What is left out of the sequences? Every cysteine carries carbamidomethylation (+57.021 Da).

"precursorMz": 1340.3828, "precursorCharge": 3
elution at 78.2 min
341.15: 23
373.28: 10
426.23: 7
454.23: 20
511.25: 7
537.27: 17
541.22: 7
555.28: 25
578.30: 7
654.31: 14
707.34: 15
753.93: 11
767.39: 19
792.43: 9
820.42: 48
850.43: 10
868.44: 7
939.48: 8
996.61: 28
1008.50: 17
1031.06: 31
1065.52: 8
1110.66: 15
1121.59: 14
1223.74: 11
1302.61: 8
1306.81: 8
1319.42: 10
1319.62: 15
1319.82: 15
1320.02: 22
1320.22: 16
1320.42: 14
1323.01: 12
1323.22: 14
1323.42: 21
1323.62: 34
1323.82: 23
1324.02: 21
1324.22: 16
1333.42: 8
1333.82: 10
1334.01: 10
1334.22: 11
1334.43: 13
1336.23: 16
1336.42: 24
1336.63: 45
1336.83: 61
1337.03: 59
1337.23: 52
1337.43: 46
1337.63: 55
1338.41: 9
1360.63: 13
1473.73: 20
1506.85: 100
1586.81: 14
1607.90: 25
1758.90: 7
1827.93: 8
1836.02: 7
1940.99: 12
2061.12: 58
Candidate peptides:
#1 FGPYIEIPQGEEIITASIPQDLTPADLNPEQVAVLLK (confidence 90%)
PTMs: none; Monoisotopic mass: 4018.1191 Da
Ions assigned:
341.15: 23 [internal PQD]
373.28: 10 [y3]
426.23: 7 [internal SIPQ]
454.23: 20 [internal IPQD]
511.25: 7 [internal PADLN]
537.27: 17 [unassigned]
541.22: 7 [internal PQGEE]
555.28: 25 [internal PQDLT]
578.30: 7 [b5]
654.31: 14 [internal PQGEEI]
707.34: 15 [b6]
753.93: 11 [y14++]
767.39: 19 [unassigned]
792.43: 9 [a7]
820.42: 48 [b7]
850.43: 10 [unassigned]
868.44: 7 [unassigned]
939.48: 8 [unassigned]
996.61: 28 [y9]
1008.50: 17 [unassigned]
1031.06: 31 [y19++]
1065.52: 8 [unassigned]
1110.66: 15 [y10]
1121.59: 14 [unassigned]
1223.74: 11 [y11]
1302.61: 8 [unassigned]
1306.81: 8 [unassigned]
1319.42: 10 [unassigned]
1319.62: 15 [unassigned]
1319.82: 15 [unassigned]
1320.02: 22 [unassigned]
1320.22: 16 [unassigned]
1320.42: 14 [unassigned]
1323.01: 12 [unassigned]
1323.22: 14 [unassigned]
1323.42: 21 [unassigned]
1323.62: 34 [unassigned]
1323.82: 23 [unassigned]
1324.02: 21 [unassigned]
1324.22: 16 [unassigned]
1333.42: 8 [unassigned]
1333.82: 10 [unassigned]
1334.01: 10 [unassigned]
1334.22: 11 [unassigned]
1334.43: 13 [unassigned]
1336.23: 16 [unassigned]
1336.42: 24 [unassigned]
1336.63: 45 [unassigned]
1336.83: 61 [unassigned]
1337.03: 59 [unassigned]
1337.23: 52 [unassigned]
1337.43: 46 [unassigned]
1337.63: 55 [unassigned]
1338.41: 9 [unassigned]
1360.63: 13 [b12]
1473.73: 20 [b13]
1506.85: 100 [y14]
1586.81: 14 [b14]
1607.90: 25 [y15]
1758.90: 7 [b16]
1827.93: 8 [b17-H2O]
1836.02: 7 [y17]
1940.99: 12 [b18-H2O]
2061.12: 58 [y19]

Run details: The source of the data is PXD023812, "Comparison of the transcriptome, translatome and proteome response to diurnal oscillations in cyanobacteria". Derived from Synechocystis sp. PCC 6803 substr. GT-I. Experimental condition: strain: PCC 6803 substrain GT-I; material: cells; medium: BG-11; setting: turbidostat photobioreactor, artificial day-night light regime, 7% CO2. The proteins were cleaved with trypsin. The spectra come from Q Exactive HF, and fragmentation was by HCD.